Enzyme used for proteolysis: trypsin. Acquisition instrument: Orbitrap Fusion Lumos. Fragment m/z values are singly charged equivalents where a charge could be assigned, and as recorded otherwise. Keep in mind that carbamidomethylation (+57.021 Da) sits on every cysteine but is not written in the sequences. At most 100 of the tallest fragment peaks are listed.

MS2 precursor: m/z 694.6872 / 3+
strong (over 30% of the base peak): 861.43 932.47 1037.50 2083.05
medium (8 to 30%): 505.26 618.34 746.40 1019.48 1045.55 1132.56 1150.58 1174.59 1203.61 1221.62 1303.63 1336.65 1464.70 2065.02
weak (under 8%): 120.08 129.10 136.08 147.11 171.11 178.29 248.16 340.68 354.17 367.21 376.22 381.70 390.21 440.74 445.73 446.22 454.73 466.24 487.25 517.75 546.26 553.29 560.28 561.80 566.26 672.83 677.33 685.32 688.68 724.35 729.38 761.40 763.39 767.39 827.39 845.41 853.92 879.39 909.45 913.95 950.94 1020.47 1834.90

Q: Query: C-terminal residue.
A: K, lysine.

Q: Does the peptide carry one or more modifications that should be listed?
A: No reportable modification.

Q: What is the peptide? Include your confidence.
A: QKHSQAVEELADQLEQTK
How sure: 99%

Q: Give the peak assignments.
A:
* 120.08 = b(2)-H2O++
* 129.10 = y(1)-H2O+
* 147.11 = y(1)+
* 171.11 = int AV
* 248.16 = y(2)+
* 340.68 = b(6)++
* 376.22 = y(3)+
* 381.70 = b(7)-NH3++
* 390.21 = b(7)++
* 445.73 = b(8)-H2O++
* 446.22 = b(8)-NH3++
* 454.73 = b(8)++
* 487.25 = y(4)-H2O+
* 505.26 = y(4)+
* 618.34 = y(5)+
* 688.68 = precursor-H2O+++
* 724.35 = b(13)-NH3++
* 729.38 = y(6)-NH3+
* 746.40 = y(6)+
* 761.40 = b(7)-H2O+
* 845.41 = b(15)-NH3++
* 853.92 = b(15)++
* 861.43 = y(7)+
* 932.47 = y(8)+
* 1019.48 = b(9)-H2O+
* 1020.47 = b(9)-NH3+
* 1037.50 = b(9)+
* 1045.55 = y(9)+
* 1150.58 = b(10)+
* 1174.59 = y(10)+
* 1203.61 = b(11)-H2O+
* 1221.62 = b(11)+
* 1303.63 = y(11)+
* 1336.65 = b(12)+
* 1464.70 = b(13)+
* 1834.90 = b(16)+

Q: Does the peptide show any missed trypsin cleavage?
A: 1 (after K2).

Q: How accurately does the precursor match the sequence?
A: m/z calculated: 694.6869. Resulting error: +0.4 ppm.

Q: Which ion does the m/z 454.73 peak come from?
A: m/z: 454.73 | Ion: b(8)++ | Description: the first 8 residues (QKHSQAVE), charge 2+

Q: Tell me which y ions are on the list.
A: y1, y2, y3, y4, y5, y6, y7, y8, y9, y10 and y11.